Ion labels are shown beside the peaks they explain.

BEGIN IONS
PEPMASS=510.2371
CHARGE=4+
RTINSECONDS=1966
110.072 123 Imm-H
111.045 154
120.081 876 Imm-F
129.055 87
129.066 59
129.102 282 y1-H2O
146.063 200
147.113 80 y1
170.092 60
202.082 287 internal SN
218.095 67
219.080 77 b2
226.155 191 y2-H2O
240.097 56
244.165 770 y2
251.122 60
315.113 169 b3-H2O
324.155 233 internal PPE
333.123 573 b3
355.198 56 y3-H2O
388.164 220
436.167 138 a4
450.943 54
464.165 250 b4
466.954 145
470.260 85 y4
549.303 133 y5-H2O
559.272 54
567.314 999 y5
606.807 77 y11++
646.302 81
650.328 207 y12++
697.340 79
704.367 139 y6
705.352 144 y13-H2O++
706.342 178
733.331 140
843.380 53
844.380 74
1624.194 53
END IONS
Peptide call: MSNMFQSSGVQHHPPEPK
Reliability: firm
Chemical formula: C87H132N26O27S2 | Explained intensity: 76% | Backbone bonds with an ion: 10 of 17 | Taxon: Homo sapiens

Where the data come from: The sample derives from Homo sapiens. Fragmentation method: HCD.